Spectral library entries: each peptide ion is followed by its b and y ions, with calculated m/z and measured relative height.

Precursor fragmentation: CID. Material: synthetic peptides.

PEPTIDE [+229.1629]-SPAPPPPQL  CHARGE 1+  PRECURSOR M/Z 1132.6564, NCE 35
648.372(999) <y6>;454.266(250) <y4>;551.319(130) <y5>;1001.562(110) <b8>;816.461(100) <y8>;485.292(60) <b3>
582.345(50) <b4>;357.213(30) <y3>;679.398(20) <b5>;776.450(20) <b6>;719.409(10) <y7>

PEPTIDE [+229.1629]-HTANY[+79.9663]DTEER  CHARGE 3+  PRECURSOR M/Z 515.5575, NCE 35
503.679(999) <y7 2+>;506.210(619) <b6 2+>;448.697(500) <b5 2+>;539.314(460) <b3>;304.162(380) <y2>;649.279(330) <y5>
534.252(280) <y4>;327.182(200) <b4 2+>;367.229(200) <b1>;621.255(190) <b8 2+>;892.308(170) <y6>;1006.351(170) <y7>
468.277(130) <b2>;589.722(130) <y9 2+>;175.119(110) <y1>;433.204(110) <y3>;234.642(80) <b2 2+>;270.161(80) <b3 2+>
653.357(70) <b4>;685.777(70) <b9 2+>;556.734(30) <b7 2+>;184.118(20) <b1 2+>;896.386(20) <b5>;267.630(10) <y4 2+>
446.658(10) <y6 2+>;1011.413(10) <b6>

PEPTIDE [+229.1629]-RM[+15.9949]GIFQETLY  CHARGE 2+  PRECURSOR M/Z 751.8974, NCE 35
661.360(999) <b9 2+>;604.818(819) <b8 2+>;554.295(470) <b7 2+>;590.328(120) <b3>;703.412(100) <b4>;489.773(80) <b6 2+>
386.271(70) <b1>;653.314(70) <y5>;850.481(50) <b5>;1107.582(50) <b7>;1208.630(50) <b8>;295.165(40) <y2>
978.539(40) <b6>;425.744(20) <b5 2+>;525.255(20) <y4>;533.307(20) <b2>;1321.714(20) <b9>;396.213(10) <y3>
800.383(10) <y6>;1117.523(10) <y9>

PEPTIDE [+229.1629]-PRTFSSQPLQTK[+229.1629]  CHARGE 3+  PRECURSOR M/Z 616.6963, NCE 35
517.285(999) <b7 2+>;605.382(848) <y3>;584.372(666) <b3>;686.383(605) <b10 2+>;477.323(484) <y2>;1033.563(484) <b7>
815.519(394) <y5>;408.263(363) <y5 2+>;565.811(363) <b8 2+>;376.276(212) <y1>;622.353(121) <b9 2+>;718.466(121) <y4>
736.907(121) <b11 2+>;761.433(61) <y11 2+>;905.504(61) <b6>;409.740(30) <b5 2+>;453.256(30) <b6 2+>;472.292(30) <y6 2+>
1243.700(30) <b9>

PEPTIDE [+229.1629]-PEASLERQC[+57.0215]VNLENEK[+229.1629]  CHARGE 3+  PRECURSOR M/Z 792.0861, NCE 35
759.898(999) <y10 2+>;959.996(729) <y14 2+>;878.448(480) <b13 2+>;1074.599(450) <y7>;999.991(440) <b15 2+>;619.361(410) <y3>
757.385(380) <b11 2+>;856.461(340) <b6>;748.404(310) <y4>;376.276(240) <y1>;456.266(240) <b2>;975.531(230) <y6>
727.419(180) <b5>;861.488(180) <y5>;924.478(180) <y13 2+>;935.470(180) <b14 2+>;506.785(160) <b7 2+>;505.318(110) <y2>
614.335(110) <b4>;700.364(110) <b10 2+>;650.829(100) <b9 2+>;1024.518(100) <y15 2+>;527.303(80) <b3>;813.927(80) <b12 2+>
880.962(60) <y12 2+>;570.814(50) <b8 2+>;1234.630(50) <y8>;1362.688(50) <y9>;824.420(40) <y11 2+>;1399.720(40) <b10>
488.269(20) <y6 2+>;1012.562(20) <b7>;1140.621(20) <b8>;1300.652(20) <b9>;1513.763(20) <b11>;1755.890(20) <b13>
374.706(10) <y4 2+>;681.848(10) <y9 2+>;1626.847(10) <b12>

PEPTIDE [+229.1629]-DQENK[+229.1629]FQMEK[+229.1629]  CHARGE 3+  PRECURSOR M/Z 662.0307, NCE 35
820.448(999) <y9 2+>;691.897(889) <y7 2+>;674.867(819) <b7 2+>;537.303(619) <b5 2+>;636.359(559) <y3>;602.298(549) <b3>
345.197(539) <b1>;610.837(519) <b6 2+>;376.276(509) <y1>;740.387(450) <b8 2+>;634.875(430) <y6 2+>;804.908(410) <b9 2+>
505.318(360) <y2>;911.486(240) <y5>;756.418(220) <y8 2+>;764.417(220) <y4>;473.256(180) <b2>;716.341(160) <b4>
1220.668(30) <b6>;1348.726(30) <b7>;1073.599(10) <b5>

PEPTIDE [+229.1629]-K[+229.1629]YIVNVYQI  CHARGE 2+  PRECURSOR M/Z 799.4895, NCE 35
733.942(999) <b8 2+>;588.381(490) <b6 2+>;669.913(460) <b7 2+>;538.847(280) <b5 2+>;1175.755(120) <b6>;735.404(110) <y6>
1338.819(90) <b7>;587.428(80) <b1>;962.644(70) <b4>;1076.687(60) <b5>;481.826(50) <b4 2+>;750.491(50) <b2>
863.576(50) <b3>;636.335(30) <y5>;423.224(20) <y3>;1011.551(10) <y8>

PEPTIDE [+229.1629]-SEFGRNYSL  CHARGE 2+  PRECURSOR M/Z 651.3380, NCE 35
446.245(999) <b2>;856.431(929) <y7>;585.791(799) <b8 2+>;460.743(679) <b6 2+>;403.722(629) <b5 2+>;542.275(470) <b7 2+>
593.313(420) <b3>;985.474(260) <y8>;317.202(220) <b1>;709.363(210) <y6>;806.436(160) <b5>;219.134(80) <y2>
1083.542(60) <b7>;382.197(40) <y3>;920.479(30) <b6>;428.719(20) <y7 2+>;496.240(20) <y4>

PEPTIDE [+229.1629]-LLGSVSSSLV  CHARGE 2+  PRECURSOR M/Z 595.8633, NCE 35
960.556(999) <b8>;699.460(749) <b5>;492.266(500) <y5>;786.492(250) <b6>

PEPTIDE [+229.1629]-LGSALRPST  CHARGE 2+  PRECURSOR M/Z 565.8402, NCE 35
414.269(999) <b6 2+>;788.426(425) <y8>;506.311(244) <b8 2+>;230.629(202) <y4 2+>;558.345(202) <b4>;671.429(202) <b5>
400.276(191) <b2>;460.251(170) <y4>;343.254(149) <b1>;304.150(128) <y3>;487.308(64) <b3>;731.405(64) <y7>
644.373(53) <y6>;827.530(42) <b6>;573.336(21) <y5>;207.098(11) <y2>;462.795(11) <b7 2+>

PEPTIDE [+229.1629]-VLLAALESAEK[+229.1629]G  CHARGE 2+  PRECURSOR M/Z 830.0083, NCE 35
792.492(999) <b11 2+>;697.481(450) <b5>;626.444(270) <b4>;555.407(260) <b3>;720.409(250) <y5>;442.323(200) <b2>
1104.610(190) <y9>;939.608(180) <b7>;962.536(170) <y7>;1033.573(170) <y8>;1217.694(170) <y10>;329.239(160) <b1>
1330.778(140) <y11>;849.452(120) <y6>;562.340(110) <y3>;810.565(110) <b6>;633.377(90) <y4>;433.297(70) <y2>
1226.719(70) <b10>;1097.677(30) <b9>;425.229(20) <y6 2+>;1026.640(20) <b8>;481.771(10) <y7 2+>;517.290(10) <y8 2+>

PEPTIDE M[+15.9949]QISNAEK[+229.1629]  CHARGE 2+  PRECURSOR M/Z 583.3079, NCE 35
777.430(999) <y5>;505.318(669) <y2>;389.185(539) <b3>;376.276(480) <y1>;890.514(370) <y6>;690.398(260) <y4>
276.101(230) <b2>;661.297(230) <b6>;576.355(210) <y3>;790.340(100) <b7>;476.217(90) <b4>;445.761(30) <y6 2+>
509.790(30) <y7 2+>;590.260(20) <b5>

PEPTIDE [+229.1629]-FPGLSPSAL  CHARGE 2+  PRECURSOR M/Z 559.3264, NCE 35
731.429(999) <b5>;387.224(795) <y4>;377.239(285) <b1>;644.397(285) <b4>;741.414(245) <y8>;474.256(224) <y5>
531.313(41) <b3>;915.514(41) <b7>;986.551(41) <b8>